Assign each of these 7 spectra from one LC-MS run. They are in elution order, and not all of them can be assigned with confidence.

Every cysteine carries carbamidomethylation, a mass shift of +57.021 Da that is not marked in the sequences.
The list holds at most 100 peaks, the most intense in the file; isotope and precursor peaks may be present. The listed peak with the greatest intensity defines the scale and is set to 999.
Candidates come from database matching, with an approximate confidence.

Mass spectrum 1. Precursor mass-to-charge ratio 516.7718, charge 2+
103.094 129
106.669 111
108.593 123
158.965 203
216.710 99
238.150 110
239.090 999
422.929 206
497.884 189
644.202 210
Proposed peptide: none found
Observed mass: 1031.529 Da

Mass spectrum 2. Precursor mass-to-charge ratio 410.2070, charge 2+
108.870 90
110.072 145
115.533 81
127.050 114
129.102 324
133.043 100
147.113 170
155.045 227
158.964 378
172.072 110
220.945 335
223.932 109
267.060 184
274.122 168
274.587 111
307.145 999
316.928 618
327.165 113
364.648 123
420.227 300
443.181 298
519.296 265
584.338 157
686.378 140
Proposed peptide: NGEVICK
ID confidence: 95%
Next best: none
Monoisotopic mass: 818.3956 Da
Precursor mass error: +4.6 ppm
Bond coverage: 5 of 6
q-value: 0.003
Observed mass: 818.399 Da
Residues whose order the peaks leave open: N1-G2
Fragment annotation: 129.102: y1-H2O, 133.043: C(cam) immonium, 147.113: y1, 155.045: b2-NH3, 172.072: b2, 307.145: y2, 420.227: y3, 519.296: y4

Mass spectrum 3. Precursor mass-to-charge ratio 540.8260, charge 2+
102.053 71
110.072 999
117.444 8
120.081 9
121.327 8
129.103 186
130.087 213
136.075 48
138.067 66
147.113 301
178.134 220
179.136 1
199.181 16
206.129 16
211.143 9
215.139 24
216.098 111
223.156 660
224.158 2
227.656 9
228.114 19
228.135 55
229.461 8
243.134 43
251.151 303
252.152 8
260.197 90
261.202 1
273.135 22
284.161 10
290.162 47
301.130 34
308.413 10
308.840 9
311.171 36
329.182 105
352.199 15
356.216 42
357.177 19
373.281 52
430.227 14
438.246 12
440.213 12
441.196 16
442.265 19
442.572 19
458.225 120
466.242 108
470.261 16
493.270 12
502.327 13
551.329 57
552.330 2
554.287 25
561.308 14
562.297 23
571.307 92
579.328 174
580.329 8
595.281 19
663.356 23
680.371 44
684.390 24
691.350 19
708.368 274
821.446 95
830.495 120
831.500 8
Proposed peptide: EQSLLHLIK
ID confidence: 55%
Next best: none
Observed mass: 1079.637 Da
Fragment annotation: 102.053: a1, 110.072: H immonium, 129.103: y1-H2O, 130.087: y1-NH3, 147.113: y1, 216.098: QS internal, 223.156: LH-CO internal, 224.158: LH-CO internal iso1, 251.151: LH internal, 252.152: LH internal iso1, 260.197: y2, 261.202: y2 iso1, 311.171: QSL-H2O internal, 329.182: QSL internal, 373.281: y3, 430.227: a4, 440.213: b4-H2O, 441.196: b4-NH3, 442.265: QSLL internal, 458.225: b4, 554.287: b5-NH3, 571.307: b5, 680.371: a6, 708.368: b6, 821.446: b7

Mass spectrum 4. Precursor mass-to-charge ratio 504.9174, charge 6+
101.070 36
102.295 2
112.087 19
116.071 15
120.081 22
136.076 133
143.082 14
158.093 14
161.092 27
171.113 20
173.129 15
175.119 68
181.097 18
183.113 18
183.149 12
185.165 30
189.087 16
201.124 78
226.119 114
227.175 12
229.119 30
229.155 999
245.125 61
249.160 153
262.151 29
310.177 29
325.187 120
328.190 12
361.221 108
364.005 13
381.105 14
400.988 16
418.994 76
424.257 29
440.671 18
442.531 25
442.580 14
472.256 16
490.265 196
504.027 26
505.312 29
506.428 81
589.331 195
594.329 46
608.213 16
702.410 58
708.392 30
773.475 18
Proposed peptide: no reliable match
Observed mass: 3023.461 Da
Some peaks fit a peptide that may have been co-isolated: VPQVSTPTLVEVSR, 3+, precursor 504.62. Ions: 175.119: y1, 262.151: y2, 325.187: b3, 361.221: y3, 424.257: b4, 490.265: y4, 589.331: y5, 702.410: y6

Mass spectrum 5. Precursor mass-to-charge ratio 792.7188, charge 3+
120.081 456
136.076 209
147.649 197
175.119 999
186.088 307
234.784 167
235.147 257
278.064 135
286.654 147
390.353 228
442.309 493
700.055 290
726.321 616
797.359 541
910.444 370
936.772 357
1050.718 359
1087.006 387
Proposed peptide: none found
Observed mass: 2375.135 Da

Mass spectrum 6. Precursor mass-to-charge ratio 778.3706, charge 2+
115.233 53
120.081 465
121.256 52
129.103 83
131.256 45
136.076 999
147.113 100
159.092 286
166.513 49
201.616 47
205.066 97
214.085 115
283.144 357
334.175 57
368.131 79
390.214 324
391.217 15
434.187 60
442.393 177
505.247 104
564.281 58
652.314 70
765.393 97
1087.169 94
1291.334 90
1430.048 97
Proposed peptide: YFM(+15.99)GYLLFDGWK
ID confidence: 90%
Next best: none
Monoisotopic mass: 1554.7217 Da
Precursor mass error: +3.2 ppm
Bond coverage: 5 of 11
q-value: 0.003
Observed mass: 1554.727 Da
Residues whose order the peaks leave open: Y1-L6, G10-W11
Fragment annotation: 120.081: F immonium, 129.103: y1-H2O, 136.076: Y immonium, 147.113: y1, 159.092: W immonium, 205.066: M(+15.99)G internal, 283.144: a2, 334.175: GYL internal, 368.131: M(+15.99)GY internal, 390.214: y3, 391.217: y3 iso1, 505.247: y4, 652.314: y5, 765.393: y6

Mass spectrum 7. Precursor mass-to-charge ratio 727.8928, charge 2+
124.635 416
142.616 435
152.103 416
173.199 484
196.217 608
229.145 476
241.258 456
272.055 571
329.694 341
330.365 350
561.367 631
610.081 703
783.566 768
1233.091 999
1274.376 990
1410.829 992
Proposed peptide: no reliable match
Observed mass: 1453.771 Da

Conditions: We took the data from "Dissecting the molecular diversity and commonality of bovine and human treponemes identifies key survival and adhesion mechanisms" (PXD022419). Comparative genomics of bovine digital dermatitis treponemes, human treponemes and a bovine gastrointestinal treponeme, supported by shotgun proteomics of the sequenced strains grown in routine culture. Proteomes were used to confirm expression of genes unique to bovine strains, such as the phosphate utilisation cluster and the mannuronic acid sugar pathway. The sample: material: cell pellet. Digestion: trypsin. Acquired on Q Exactive.